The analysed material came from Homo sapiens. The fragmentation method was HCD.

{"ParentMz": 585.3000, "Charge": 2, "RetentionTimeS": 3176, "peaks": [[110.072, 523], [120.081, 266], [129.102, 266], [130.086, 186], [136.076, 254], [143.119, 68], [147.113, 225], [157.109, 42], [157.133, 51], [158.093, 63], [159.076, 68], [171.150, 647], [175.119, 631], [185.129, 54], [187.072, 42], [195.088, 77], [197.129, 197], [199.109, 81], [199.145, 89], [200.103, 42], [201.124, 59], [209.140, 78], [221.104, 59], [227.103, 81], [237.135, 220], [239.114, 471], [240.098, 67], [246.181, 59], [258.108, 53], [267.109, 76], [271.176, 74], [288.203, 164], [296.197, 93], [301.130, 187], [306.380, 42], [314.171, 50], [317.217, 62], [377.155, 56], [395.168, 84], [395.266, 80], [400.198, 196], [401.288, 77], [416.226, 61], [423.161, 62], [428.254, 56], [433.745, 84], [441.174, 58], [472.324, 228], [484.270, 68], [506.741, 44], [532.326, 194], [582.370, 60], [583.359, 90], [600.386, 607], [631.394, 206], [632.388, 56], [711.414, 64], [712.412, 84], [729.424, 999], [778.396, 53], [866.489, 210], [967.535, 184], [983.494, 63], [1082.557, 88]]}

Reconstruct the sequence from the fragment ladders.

Precursor (2+) at m/z 585.3000: neutral mass 1168.585 Da.

y-ion ladder, read starting at the C-terminus, from H2O plus a proton (19.018):
y1 175.119: +156.101 = R
y2 288.203: +113.084 = L/I
y3 401.288: +113.085 = L/I
y4 472.324: +71.036 = A
y5 600.386: +128.062 = Q
y6 729.424: +129.038 = E
y7 866.489: +137.065 = H
y8 967.535: +101.046 = T
y9 1082.557: +115.022 = D
Last y -> MH+ (whole peptide): 87.04 = S

The peptide in the match is SDTHEQAILR, at 1168.584 Da by calculation. The steps do not tell L from I, so the letters chosen there are not shown by the ladders.

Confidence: 99%
Peak labels: 110.072 (imm. H) | 157.109 (y1-18) | 157.133 (AI-28 internal) | 158.093 (y1-17) | 175.119 (y1) | 185.129 (AI internal) | 200.103 (QA internal) | 221.104 (TH-18 internal) | 239.114 (TH internal) | 240.098 (EQ-18 internal) | 258.108 (EQ internal) | 267.109 (HE internal) | 271.176 (y2-17) | 288.203 (y2) | 377.155 (HEQ-18 internal) | 395.168 (HEQ internal) | 401.288 (y3) | 423.161 (b4-18) | 433.745 (y7(2+)) | 441.174 (b4) | 472.324 (y4) | 484.270 (y8(2+)) | 583.359 (y5-17) | 600.386 (y5) | 711.414 (y6-18) | 729.424 (y6) | 866.489 (y7) | 967.535 (y8) | 1082.557 (y9)